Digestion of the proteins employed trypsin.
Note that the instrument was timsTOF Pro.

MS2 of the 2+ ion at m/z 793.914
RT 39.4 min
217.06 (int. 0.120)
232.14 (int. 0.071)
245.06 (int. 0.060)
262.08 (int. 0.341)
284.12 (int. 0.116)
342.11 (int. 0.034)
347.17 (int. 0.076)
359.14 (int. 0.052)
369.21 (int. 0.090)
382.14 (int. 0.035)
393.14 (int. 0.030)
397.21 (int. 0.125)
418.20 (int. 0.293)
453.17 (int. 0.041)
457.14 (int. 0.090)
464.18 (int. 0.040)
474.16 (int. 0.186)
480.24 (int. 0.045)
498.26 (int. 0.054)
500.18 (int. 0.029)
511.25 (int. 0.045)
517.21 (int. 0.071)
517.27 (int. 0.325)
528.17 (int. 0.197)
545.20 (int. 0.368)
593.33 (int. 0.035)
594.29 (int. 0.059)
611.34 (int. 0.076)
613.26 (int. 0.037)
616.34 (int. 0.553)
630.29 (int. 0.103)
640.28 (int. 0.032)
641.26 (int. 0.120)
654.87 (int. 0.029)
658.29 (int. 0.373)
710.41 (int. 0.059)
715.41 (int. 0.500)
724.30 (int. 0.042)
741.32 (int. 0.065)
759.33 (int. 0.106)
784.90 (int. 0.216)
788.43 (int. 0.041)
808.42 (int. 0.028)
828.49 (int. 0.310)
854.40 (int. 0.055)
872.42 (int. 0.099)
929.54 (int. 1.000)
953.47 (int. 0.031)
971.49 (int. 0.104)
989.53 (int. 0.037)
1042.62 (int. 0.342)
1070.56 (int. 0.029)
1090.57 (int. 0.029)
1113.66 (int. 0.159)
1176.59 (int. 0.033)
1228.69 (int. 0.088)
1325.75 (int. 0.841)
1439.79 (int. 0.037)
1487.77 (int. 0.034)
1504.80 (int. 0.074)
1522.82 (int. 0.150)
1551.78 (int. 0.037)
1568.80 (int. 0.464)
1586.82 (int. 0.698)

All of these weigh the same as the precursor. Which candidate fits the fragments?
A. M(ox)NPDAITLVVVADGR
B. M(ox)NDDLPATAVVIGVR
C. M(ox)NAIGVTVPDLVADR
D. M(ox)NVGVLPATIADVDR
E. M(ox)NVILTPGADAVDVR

Choice A (M(ox)NPDAITLVVVADGR). In terms of matched b and y ions, the counts are 22 for A, 3 for B, 3 for C, 3 for D and 3 for E.

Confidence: very strong, 99%
Peak annotations: y2 (232.14), b2-NH3 (245.06), b2 (262.08), int. PDA (284.12), b3-NH3 (342.11), y3 (347.17), b3 (359.14), int. PDAI (397.21), y4 (418.20), b4-NH3 (457.14), b4 (474.16), int. PDAIT (498.26), a5 (517.21), y5 (517.27), b5-NH3 (528.17), b5 (545.20), b6-CH4SO (594.29), int. PDAITL (611.34), y6 (616.34), a6 (630.29), b6-H2O (640.28), b6-NH3 (641.26), b6 (658.29), y7 (715.41), b7-H2O (741.32), b7 (759.33), precursor-H2O^2 (784.90), b8-CH4SO (808.42), y8 (828.49), b8-H2O (854.40), b8 (872.42), y9 (929.54), b9 (971.49), y10 (1042.62), b10 (1070.56), y11 (1113.66), y12 (1228.69), y13 (1325.75), y14 (1439.79), precursor (1586.82)